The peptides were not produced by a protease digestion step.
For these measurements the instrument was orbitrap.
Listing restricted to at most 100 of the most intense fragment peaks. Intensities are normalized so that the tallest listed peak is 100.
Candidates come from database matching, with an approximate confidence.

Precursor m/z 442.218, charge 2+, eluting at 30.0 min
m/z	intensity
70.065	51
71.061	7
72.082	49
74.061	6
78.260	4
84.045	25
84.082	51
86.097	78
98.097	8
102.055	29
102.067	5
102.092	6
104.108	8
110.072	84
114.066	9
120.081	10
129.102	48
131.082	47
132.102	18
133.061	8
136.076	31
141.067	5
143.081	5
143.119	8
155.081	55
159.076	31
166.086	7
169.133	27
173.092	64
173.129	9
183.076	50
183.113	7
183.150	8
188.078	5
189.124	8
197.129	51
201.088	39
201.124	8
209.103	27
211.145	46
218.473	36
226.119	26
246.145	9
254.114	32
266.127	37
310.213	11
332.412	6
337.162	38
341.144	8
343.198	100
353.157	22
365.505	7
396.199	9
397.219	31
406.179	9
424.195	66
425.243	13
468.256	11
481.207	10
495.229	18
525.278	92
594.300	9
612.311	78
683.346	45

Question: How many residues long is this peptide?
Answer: The peptide is 10 residues long.

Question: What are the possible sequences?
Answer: EAASGAHAGL
Posterior probability: 99%

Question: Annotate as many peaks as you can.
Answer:
* 84.05 = imm E-H2O
* 86.10 = imm L/I
* 102.06 = a(1)
* 110.07 = imm H
* 132.10 = y(1)
* 173.09 = a(2)
* 183.08 = b(2)-H2O
* 189.12 = y(2)
* 201.09 = b(2)
* 254.11 = b(3)-H2O
* 266.13 = GAH internal
* 337.16 = GAHA internal
* 341.14 = b(4)-H2O
* 353.16 = SGAH internal
* 397.22 = y(4)
* 468.26 = y(5)
* 525.28 = y(6)
* 594.30 = y(7)-H2O
* 612.31 = y(7)
* 683.35 = y(8)

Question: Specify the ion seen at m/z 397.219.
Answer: The peak at m/z 397.219 belongs to y(4), i.e. the last 4 residues (HAGL), charge 1+.

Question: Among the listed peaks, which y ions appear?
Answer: y1, y2, y4, y5, y6, y7 and y8.

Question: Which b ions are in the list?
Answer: b2.